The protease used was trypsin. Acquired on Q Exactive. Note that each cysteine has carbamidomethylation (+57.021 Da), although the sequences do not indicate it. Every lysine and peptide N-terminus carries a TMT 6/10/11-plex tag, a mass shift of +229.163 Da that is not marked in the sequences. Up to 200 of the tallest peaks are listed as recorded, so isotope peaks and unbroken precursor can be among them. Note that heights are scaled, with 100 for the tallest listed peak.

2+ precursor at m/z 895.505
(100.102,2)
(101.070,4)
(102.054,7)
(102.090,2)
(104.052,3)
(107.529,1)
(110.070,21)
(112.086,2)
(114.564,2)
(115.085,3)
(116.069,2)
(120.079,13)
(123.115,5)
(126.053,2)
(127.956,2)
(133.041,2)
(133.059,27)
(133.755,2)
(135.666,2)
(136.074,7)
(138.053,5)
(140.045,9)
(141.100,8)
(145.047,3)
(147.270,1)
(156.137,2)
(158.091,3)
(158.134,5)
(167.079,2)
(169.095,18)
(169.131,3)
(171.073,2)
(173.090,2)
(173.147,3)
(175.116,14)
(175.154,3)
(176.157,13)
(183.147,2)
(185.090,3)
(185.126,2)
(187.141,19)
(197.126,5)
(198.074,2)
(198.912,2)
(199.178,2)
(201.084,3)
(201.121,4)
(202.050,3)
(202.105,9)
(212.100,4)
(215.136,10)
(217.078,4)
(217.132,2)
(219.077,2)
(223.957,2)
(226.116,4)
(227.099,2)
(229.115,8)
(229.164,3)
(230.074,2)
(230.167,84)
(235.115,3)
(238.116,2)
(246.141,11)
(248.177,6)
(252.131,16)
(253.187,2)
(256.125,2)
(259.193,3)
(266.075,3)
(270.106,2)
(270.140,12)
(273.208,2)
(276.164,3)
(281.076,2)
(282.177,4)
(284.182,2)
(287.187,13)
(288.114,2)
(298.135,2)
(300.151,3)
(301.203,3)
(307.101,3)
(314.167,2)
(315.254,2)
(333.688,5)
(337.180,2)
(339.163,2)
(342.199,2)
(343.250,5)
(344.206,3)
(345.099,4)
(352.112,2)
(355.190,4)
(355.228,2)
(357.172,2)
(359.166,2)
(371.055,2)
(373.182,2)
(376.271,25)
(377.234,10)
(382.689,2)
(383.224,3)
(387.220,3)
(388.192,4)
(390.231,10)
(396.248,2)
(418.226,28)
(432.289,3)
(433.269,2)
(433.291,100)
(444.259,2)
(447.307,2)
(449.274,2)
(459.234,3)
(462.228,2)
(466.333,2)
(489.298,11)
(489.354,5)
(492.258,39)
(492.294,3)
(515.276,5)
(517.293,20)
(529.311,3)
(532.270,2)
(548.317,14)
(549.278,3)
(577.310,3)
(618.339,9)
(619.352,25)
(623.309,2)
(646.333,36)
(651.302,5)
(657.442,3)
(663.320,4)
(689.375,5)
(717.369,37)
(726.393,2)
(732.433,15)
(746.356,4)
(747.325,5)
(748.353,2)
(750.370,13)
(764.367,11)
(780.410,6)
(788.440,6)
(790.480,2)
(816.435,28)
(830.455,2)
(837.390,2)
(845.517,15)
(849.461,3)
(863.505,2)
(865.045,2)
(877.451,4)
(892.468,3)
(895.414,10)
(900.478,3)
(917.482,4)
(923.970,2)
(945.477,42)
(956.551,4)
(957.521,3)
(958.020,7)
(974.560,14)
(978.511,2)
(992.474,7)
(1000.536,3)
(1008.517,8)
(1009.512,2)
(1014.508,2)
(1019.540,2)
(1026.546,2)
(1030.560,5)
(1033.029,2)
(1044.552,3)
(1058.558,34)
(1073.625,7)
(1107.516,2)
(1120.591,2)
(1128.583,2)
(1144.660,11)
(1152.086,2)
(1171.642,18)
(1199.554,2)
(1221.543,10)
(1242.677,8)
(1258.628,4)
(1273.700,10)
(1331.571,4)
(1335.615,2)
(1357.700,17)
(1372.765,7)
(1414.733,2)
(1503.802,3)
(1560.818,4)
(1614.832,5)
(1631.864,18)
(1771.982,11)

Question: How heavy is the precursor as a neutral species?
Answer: 1788.995 Da, obtained as 2 × (m/z − 1.00728).

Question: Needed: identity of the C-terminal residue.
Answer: Lysine, symbol K.

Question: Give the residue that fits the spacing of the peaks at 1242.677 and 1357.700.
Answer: The peaks are 115.023 apart, matching asparagine (N) with deamidation with residue mass 115.027.

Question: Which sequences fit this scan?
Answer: GMVEAVELIAN[Deamidated]GK - very likely, 90%

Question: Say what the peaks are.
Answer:
m/z 433.291: y2
m/z 230.167: whole tag
m/z 945.477: b7
m/z 717.369: b5
m/z 646.333: b4
m/z 1058.558: b8
m/z 418.226: b2
m/z 816.435: b6
m/z 619.352: y4
m/z 376.271: y1
m/z 517.293: b3
m/z 1171.642: b9
m/z 1357.700: b11
m/z 732.433: y5
m/z 845.517: y6
m/z 548.317: y3
m/z 974.560: y7
m/z 287.187: b1
m/z 1144.660: y9
m/z 489.298: a3
m/z 390.231: a2
m/z 1273.700: y10
m/z 618.339: a4
m/z 1242.677: b10
m/z 229.115: int. VE
m/z 1073.625: y8
m/z 1372.765: y11
m/z 102.054: immonium E
m/z 788.440: a6
m/z 1030.560: a8
m/z 689.375: a5
m/z 917.482: a7
m/z 956.551: y7-H2O
m/z 201.121: int. VE-CO
m/z 300.151: int. VEA
m/z 1503.802: y12
m/z 259.193: a1
m/z 104.052: immonium M
m/z 201.084: int. EA
m/z 185.126: int. IA
m/z 357.172: int. IAN[Deamidated]G
m/z 1414.733: b12
m/z 173.090: int. EA-CO
m/z 342.199: int. VEL

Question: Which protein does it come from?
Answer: 10-formyltetrahydrofolate dehydrogenase (NEMVEDRAFT_v1g200699, A7RQR3), residues 178 to 190.

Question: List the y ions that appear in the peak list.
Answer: y1, y2, y3, y4, y5, y6, y7, y8, y9, y10, y11 and y12.